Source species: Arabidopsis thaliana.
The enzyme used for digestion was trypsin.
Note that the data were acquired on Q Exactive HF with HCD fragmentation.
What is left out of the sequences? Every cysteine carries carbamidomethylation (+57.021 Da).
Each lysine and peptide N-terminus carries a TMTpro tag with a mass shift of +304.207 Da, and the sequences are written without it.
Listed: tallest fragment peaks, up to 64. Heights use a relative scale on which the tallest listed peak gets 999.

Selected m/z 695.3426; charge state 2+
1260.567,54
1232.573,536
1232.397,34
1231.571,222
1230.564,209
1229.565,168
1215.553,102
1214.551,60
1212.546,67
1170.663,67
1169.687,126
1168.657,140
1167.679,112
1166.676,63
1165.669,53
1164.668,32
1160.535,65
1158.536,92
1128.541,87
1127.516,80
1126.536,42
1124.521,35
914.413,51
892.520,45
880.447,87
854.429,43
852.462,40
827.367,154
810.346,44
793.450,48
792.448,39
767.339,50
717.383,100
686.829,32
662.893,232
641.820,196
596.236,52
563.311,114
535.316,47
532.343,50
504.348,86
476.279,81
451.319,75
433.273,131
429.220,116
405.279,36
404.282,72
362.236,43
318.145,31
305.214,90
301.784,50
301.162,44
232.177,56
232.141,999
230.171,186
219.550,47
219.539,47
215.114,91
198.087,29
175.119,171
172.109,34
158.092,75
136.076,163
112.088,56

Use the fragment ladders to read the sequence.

The neutral mass calculated from the precursor m/z 695.3426 and charge 2+ is 1388.671 Da.

y series read C-terminus first; origin at water plus a proton (19.018):
y1 175.119: +156.101 = R
y2 232.141: +57.022 = G
y ion 827.367: +595.226 = an open gap
What is left from the last y ion to MH+: 562.31 = tentatively E + E, after taking off the terminal +304.21

b ions: N-terminus first, starting mass one proton (1.007):
b1 362.236: +361.229 = G with the terminal +304.21
b2 476.279: +114.043 = N
b3 563.311: +87.032 = S
b5 717.383: +154.072 = possibly G + P (order not shown)
b6 880.447: +163.064 = Y
b8 1158.536: +278.089 = possibly D + Y, or F + M, or M + M(+15.99) (order not shown)
b9 1215.553: +57.017 = G
Step from the final b ion to the whole peptide (MH+ - H2O): 156.11 = R

Result: GNS(154.072 Da)Y(278.089 Da)GR, incomplete where a mass is shown.

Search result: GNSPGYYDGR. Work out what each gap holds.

- PG: calculated 154.074, observed 154.072
- YD: calculated 278.090, observed 278.089
The peptide's calculated mass is 1388.665 Da.

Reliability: very high, 99%
Peak annotations:
175.119	y1
232.141	y2
827.367	y7
362.236	b1
476.279	b2
563.311	b3
717.383	b5
880.447	b6
1158.536	b8
1215.553	b9
158.092	y1-NH3
215.114	y2-NH3
810.346	y7-NH3
535.316	a3
686.829	precursor-NH3^2
318.145	int PGY
596.236	int PGYYD
112.088	imm. R-NH3
136.076	imm. Y
305.214	whole tag